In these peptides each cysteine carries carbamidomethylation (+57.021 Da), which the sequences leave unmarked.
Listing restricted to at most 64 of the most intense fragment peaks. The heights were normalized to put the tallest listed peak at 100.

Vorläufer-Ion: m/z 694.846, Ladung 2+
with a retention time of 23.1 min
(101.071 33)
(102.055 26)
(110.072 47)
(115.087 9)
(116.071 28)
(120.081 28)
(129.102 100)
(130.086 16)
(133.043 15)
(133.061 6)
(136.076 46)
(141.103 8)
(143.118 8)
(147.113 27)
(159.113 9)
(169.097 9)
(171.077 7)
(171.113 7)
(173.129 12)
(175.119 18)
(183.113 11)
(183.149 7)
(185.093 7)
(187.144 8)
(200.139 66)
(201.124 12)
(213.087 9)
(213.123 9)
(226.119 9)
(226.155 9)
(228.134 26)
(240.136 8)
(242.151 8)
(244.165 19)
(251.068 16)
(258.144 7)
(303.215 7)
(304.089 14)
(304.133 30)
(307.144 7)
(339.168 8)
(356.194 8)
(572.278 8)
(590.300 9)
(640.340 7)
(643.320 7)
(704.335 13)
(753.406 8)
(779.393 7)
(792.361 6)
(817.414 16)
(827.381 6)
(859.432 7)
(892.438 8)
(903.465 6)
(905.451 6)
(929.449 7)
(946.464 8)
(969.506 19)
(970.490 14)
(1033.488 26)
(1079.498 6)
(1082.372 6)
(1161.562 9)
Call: NLQSELNQM[+15.9949]APK 99%
Mods: oxidation on M9 | Elemental formula: C57H97N17O21S | Intensity explained: 47% | Backbone bonds with an ion: 8 of 11 | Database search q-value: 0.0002 | Protein: Uncharacterized protein (pdam_00001018, A0A3M6T619)
Ions assigned: Imm-Q 101.071, Imm-E 102.055, y(1)-18 129.102, y(1)-17 130.086, y(1) 147.113, a(2) 200.139, y(2)-18 226.155, b(2) 228.134, y(2) 244.165, b(3)-17 339.168, b(3) 356.194, b(5) 572.278, y(5) 590.300, y(6)-64 640.340, y(6) 704.335, y(7) 817.414, y(8)-17 929.449, y(8) 946.464, y(9)-64 969.506, y(9) 1033.488, y(10) 1161.562

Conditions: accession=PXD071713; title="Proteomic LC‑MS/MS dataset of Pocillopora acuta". Sample from Pocillopora acuta. Sample details: material: whole larvae (pool of 10); time: planula larva. Protease used: trypsin. Fragment spectra were generated by HCD and measured on Q Exactive HF.